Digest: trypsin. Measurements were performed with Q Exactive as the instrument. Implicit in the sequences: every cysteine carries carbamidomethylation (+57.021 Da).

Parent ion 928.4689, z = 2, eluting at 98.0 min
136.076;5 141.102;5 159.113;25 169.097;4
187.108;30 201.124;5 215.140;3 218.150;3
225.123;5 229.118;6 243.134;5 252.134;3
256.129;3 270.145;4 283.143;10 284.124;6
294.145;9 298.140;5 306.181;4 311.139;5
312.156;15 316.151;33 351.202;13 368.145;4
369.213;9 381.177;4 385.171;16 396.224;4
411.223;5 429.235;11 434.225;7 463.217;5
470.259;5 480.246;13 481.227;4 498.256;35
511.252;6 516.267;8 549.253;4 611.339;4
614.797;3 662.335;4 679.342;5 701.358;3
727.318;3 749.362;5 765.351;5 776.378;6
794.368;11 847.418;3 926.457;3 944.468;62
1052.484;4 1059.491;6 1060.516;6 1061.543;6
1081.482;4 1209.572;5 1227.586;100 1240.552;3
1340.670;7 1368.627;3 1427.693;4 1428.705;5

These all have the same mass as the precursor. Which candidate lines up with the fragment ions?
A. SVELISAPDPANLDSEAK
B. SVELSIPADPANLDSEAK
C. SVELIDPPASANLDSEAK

B. b and y ions with a match: 13 for A, 15 for B and 10 for C.

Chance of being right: 0.99
Peak identities:
ion	m/z
y2	218.150
y4	434.225
y5	549.253
y6	662.335
y7	776.378
y8	847.418
y9	944.468
y10	1059.491
y12	1227.586
y13	1340.670
y14	1427.693
b2	187.108
b3	316.151
b4	429.235
b5	516.267
y2-NH3	201.124
y9-H2O	926.457
y12-H2O	1209.572
b2-H2O	169.097
b3-H2O	298.140
b4-H2O	411.223
b5-H2O	498.256
b6-H2O	611.339
a2	159.113
EL-CO internal	215.140
EL-H2O internal	225.123
VE internal	229.118
EL internal	243.134
PAD internal	284.124
SIPA internal	369.213
PADP internal	381.177
PANL internal	396.224
PANLD internal	511.252
y14 13C	1428.705